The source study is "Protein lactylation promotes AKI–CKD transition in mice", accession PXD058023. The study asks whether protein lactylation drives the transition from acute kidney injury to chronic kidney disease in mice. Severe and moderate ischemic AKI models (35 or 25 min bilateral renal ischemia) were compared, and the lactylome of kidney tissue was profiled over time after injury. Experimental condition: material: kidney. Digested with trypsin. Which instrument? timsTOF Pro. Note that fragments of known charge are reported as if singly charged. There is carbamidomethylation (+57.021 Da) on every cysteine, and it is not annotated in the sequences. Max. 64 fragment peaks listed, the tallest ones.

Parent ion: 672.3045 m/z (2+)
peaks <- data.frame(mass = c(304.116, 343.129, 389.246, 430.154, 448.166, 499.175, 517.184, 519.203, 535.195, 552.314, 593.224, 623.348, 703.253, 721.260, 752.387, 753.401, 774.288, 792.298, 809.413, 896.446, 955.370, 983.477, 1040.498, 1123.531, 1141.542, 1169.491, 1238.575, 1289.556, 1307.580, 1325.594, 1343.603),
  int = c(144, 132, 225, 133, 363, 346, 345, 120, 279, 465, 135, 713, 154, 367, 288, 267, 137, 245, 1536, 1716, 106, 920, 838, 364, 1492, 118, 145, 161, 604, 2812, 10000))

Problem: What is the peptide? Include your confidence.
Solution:
- SDTGSSGEAYK[hydroxyisobutyryl]R, good, 90%

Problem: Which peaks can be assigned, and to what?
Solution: 389.246 y2, 552.314 y3, 623.348 y4, 752.387 y5, 809.413 y6, 896.446 y7, 983.477 y8, 1040.498 y9, 1141.542 y10, 304.116 b3, 448.166 b5, 535.195 b6, 721.260 b8, 792.298 b9, 955.370 b10, 1169.491 b11, 1123.531 y10-18, 1238.575 y11-18, 343.129 b4-18, 430.154 b5-18, 517.184 b6-18, 703.253 b8-18, 774.288 b9-18, 1343.603 parent

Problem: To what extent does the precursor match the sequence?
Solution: Compared with the calculated m/z (672.3073), the error amounts to -4.2 ppm.

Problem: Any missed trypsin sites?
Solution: Count: 0.

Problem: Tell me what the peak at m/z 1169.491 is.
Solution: m/z 1169.491 = b11; the first 11 residues (SDTGSSGEAYK), charge 1+.

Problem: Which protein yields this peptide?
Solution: Presenilin-associated rhomboid-like protein, mitochondrial (Parl, Q5XJY4), residues 63 to 74.